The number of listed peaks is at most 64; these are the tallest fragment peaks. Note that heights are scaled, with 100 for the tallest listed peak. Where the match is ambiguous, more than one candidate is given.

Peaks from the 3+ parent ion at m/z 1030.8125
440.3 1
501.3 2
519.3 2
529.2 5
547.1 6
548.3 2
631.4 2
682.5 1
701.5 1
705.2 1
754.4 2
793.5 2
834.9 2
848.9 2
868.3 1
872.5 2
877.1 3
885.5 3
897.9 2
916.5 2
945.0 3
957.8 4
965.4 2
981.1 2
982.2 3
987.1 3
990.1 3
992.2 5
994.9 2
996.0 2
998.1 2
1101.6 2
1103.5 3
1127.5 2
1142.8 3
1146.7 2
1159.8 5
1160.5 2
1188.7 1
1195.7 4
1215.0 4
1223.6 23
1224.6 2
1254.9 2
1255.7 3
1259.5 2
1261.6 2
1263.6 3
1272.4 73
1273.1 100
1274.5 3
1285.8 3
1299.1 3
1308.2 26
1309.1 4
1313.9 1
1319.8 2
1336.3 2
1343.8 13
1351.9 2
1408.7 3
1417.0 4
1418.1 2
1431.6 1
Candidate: AGEFAAPGALELSAATASASQAKLS(+79.97)PSSS(+79.97)PR
ID confidence: 0.25
Runners-up: AGEFAAPGALELSAATASASQAKLS(+79.97)PS(+79.97)SSPR - 0.05; AGEFAAPGALELSAATAS(+79.97)ASQAKLS(+79.97)PSSSPR - 0.05; AGEFAAPGALELSAATASASQAKLS(+79.97)PSS(+79.97)SPR - 0.05
Same sequence; the site is what is uncertain.
Observed mass: 3089.416 Da
Matched peaks (first sequence):
b6-H2O: 529.2
b10: 885.5
b22 2+: 987.1
y20-H3PO4 2+: 990.1
y9-NH3: 1101.6
y21 2+: 1103.5
y23-H3PO4 2+: 1146.7
y23 2+: 1195.7
y25-H3PO4 2+: 1223.6
y25 2+: 1273.1
b14: 1285.8
y26 2+: 1308.2
y27 2+: 1343.8

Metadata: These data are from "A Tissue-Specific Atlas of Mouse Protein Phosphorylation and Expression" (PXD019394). The sample material stems from Mus musculus. Conditions of this sample: run type: fraction series; material: testis; extract: phosphopeptides, SCX-IMAC enrichment; fraction: 4. Digestion was done with trypsin. Instrument = LTQ Orbitrap; fragmentation = CID. Fragment m/z values are accurate only to about 0.5.